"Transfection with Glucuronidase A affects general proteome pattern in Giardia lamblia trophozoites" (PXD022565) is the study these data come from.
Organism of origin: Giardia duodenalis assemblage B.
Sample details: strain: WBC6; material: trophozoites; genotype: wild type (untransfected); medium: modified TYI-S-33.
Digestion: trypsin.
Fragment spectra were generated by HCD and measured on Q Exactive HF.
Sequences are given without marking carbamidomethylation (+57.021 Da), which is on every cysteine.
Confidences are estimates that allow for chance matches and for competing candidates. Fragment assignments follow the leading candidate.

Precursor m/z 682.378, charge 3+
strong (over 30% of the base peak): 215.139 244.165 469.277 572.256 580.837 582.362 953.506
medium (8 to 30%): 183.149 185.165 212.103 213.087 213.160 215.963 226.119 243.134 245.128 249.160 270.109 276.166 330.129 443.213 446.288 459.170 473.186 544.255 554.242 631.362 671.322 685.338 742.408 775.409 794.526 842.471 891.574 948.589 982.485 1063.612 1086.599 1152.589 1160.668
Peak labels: {"y2": 244.17, "y5": 469.28, "y6": 582.36, "y9": 891.57, "y9 2+": 446.29, "y10": 948.59, "y11": 1063.61, "y12": 1160.67, "y12 2+": 580.84, "y13 2+": 631.36, "b2": 243.13, "b4": 473.19, "b5": 572.26, "b6": 685.34, "b5-H2O": 554.24, "a2": 215.14, "int. VL-CO": 185.17, "int. PD": 213.09, "int. VL": 213.16, "int. PGA": 226.12, "int. PDG": 270.11, "int. DDV": 330.13, "int. DDVL": 443.21, "int. EDDV": 459.17}
Proposed sequence: IEDDVLVTPDGPIVLPGAPK (99%)
Mods: none
Formula: C93H153N21O30
Calculated mass: 2044.1092 Da
Intensity explained: 71%